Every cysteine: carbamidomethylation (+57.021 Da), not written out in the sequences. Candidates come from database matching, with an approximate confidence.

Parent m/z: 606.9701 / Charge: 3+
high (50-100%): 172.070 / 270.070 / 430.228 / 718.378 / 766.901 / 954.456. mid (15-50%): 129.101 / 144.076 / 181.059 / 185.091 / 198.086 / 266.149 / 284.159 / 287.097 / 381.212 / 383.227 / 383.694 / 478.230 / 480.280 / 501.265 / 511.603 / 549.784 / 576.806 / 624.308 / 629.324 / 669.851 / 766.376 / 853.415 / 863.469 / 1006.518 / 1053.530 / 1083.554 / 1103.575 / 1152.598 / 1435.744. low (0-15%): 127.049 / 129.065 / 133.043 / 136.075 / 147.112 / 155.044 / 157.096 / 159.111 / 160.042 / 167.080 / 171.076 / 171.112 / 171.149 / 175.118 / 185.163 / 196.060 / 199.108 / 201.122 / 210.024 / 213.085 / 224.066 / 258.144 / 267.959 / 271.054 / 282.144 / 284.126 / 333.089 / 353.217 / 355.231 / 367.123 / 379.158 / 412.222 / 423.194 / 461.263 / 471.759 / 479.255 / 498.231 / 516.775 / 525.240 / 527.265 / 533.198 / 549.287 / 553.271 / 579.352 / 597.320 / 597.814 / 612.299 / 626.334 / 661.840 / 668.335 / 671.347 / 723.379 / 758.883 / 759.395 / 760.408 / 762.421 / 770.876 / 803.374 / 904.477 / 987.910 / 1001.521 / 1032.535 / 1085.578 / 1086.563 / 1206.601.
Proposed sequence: (carb)-QDPPSVVVTSHQAPGEK (confidence 0.80)
Observed mass: 1817.888 Da
Ions assigned:
* 147.11 = y1
* 430.23 = y4
* 501.27 = y5
* 629.32 = y6
* 383.69 = y7(2+)
* 853.42 = y8
* 954.46 = y9
* 527.27 = y10(2+)
* 1152.60 = y11
* 576.81 = y11(2+)
* 626.33 = y12(2+)
* 669.85 = y13(2+)
* 1435.74 = y14
* 718.38 = y14(2+)
* 479.26 = y14(3+)
* 766.90 = y15(2+)
* 511.60 = y15(3+)
* 172.07 = b1
* 287.10 = b2
* 766.38 = b7
* 1053.53 = b10
* 129.10 = y1-H2O
* 258.14 = y2-H2O
* 412.22 = y4-H2O
* 612.30 = y6-NH3
* 270.07 = b2-NH3
* 367.12 = b3-NH3
* 144.08 = a1
* 157.10 = internal PS-CO
* 167.08 = internal PS-H2O
* 185.09 = internal PS
* 201.12 = internal VT
* 213.09 = internal DP
* 266.15 = internal PSV-H2O
* 282.14 = internal PPS
* 284.16 = internal PSV
* 381.21 = internal PPSV
* 383.23 = internal PSVV
* 480.28 = internal PPSVV
* 579.35 = internal PPSVVV

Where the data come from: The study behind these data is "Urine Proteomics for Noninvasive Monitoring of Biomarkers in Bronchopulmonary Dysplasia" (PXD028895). The sample comes from Homo sapiens. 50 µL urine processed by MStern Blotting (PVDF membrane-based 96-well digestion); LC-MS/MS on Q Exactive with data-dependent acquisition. Digest: trypsin. Peptides were fragmented with HCD and the spectra were recorded on Q Exactive.